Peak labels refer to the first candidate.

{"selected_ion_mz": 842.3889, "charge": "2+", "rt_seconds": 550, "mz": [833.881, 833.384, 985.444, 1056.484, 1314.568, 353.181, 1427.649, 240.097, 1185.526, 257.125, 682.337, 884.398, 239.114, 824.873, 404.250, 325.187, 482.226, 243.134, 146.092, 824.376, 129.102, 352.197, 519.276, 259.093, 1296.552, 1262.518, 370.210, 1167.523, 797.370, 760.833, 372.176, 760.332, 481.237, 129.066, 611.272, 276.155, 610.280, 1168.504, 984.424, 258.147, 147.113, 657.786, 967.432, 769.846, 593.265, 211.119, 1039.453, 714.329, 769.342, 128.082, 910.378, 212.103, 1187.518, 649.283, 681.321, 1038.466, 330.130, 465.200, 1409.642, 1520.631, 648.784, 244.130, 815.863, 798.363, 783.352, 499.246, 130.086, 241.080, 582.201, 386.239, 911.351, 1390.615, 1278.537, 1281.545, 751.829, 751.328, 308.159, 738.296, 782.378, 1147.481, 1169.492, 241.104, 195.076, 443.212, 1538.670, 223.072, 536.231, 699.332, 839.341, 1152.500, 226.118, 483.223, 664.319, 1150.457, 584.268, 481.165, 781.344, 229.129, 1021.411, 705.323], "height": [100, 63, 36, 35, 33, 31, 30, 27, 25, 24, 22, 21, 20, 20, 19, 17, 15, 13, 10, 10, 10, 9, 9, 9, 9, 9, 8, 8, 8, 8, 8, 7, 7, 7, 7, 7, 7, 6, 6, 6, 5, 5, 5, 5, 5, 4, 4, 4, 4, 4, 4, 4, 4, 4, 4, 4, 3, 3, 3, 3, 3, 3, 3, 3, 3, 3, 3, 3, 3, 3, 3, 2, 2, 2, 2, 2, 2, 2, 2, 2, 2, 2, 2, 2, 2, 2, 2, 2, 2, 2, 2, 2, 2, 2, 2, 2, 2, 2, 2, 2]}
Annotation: 129.102 y1-18; 130.086 y1-17; 147.113 y1; 229.129 a2; 239.114 b2-18; 240.097 b2-17; 241.080 int(EE-18); 241.104 b2-17 iso1; 243.134 int(IE); 244.130 int(DK); 257.125 b2; 258.147 y2-18; 259.093 int(EE); 276.155 y2; 330.130 int(EEA); 352.197 b3-18; 353.181 b3-17; 370.210 b3; 372.176 int(IEE); 386.239 y3-18; 404.250 y3; 443.212 int(IEEA); 481.237 b4-18; 482.226 b4-17; 499.246 b4; 519.276 y4; 536.231 int(YDKE); 584.268 y10-18(2+); 593.265 y10(2+); 610.280 b5-18; 611.272 b5-17; 648.784 y11-18(2+); 649.283 y11-18(2+) iso1; 657.786 y11(2+); 681.321 b6-18; 682.337 y5; 699.332 b6; 705.323 y12-18(2+); 714.329 y12(2+); 760.332 b13-18(2+); 760.833 b13-18(2+) iso1; 769.342 b13(2+); 769.846 y13-17(2+); 783.352 b7-17; 797.370 y6; 833.384 precursor-18(2+); 833.881 precursor-17(2+); 884.398 y7; 967.432 y8-18; 984.424 b9-18; 985.444 y8; 1038.466 y9-18; 1039.453 y9-17; 1056.484 y9; 1147.481 b10-18; 1167.523 y10-18; 1168.504 y10-17; 1185.526 y10; 1262.518 b11-18; 1296.552 y11-18; 1314.568 y11; 1390.615 b12-18; 1409.642 y12-18; 1427.649 y12; 1520.631 b13-17; 1538.670 y13-17
Sequence: QQIEEATSDYDKEK
Est. probability: 99%
Error: -0.2 ppm
Share of listed intensity explained: 85%
Bonds covered: 12 of 13
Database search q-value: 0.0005
Observed mass: 1682.763 Da
Residues the ladder does not order: none

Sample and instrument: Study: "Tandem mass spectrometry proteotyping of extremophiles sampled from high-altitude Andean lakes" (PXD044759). Environmental isolates cultivated from high-altitude Andean lakes were identified by tandem mass spectrometry proteotyping and compared with 16S rRNA gene sequencing. This dataset holds the shotgun proteome of isolate SS13, a potential new genus related to Chromatiaceae/Alteromonadaceae, searched against a Rheinheimera pan-proteome and its own genome-derived database. Cells grown in liquid culture; proteins loaded on SP3 beads, reduced, alkylated and trypsin-digested; peptides analysed by shotgun LC-MS/MS on a Q Exactive HF. Sample details: organism: unclassified Chromatiaceae bacterium; strain: isolate SS13; material: cells. Proteins were subjected to digestion with trypsin. Acquired on Q Exactive HF.